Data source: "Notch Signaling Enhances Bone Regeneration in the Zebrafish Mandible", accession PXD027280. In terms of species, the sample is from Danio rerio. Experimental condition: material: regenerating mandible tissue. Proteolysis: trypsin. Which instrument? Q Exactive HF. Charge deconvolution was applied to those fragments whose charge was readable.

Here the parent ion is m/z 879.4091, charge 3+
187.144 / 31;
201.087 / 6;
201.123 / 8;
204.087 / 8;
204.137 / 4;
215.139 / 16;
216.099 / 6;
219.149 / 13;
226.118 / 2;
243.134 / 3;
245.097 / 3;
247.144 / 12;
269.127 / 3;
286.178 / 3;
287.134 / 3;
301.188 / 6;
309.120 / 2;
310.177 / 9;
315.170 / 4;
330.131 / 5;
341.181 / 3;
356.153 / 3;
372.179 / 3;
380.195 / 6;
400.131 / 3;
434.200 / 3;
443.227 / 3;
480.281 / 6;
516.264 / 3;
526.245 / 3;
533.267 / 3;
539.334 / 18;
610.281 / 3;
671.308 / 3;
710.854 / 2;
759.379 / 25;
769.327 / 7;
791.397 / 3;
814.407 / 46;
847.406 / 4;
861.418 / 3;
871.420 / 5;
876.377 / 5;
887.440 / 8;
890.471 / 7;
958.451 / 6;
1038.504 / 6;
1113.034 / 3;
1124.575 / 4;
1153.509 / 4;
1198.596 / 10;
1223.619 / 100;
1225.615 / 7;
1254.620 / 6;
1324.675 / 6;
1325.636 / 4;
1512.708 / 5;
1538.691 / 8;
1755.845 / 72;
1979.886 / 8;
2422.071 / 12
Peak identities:
a2: 187.144
y2: 204.137
b2: 215.139
b3: 286.178
y3: 301.188
b5-H2O: 526.245
y14²⁺: 769.327
y16²⁺: 876.377
y9: 1038.504
y10: 1153.509
y18: 1979.886
y22: 2422.071
Ranked matches:
1. TLAEEIEVVDGPDDN(deam)GEM(ox)FTRPGK | 75%
Observed mass: 2635.205 Da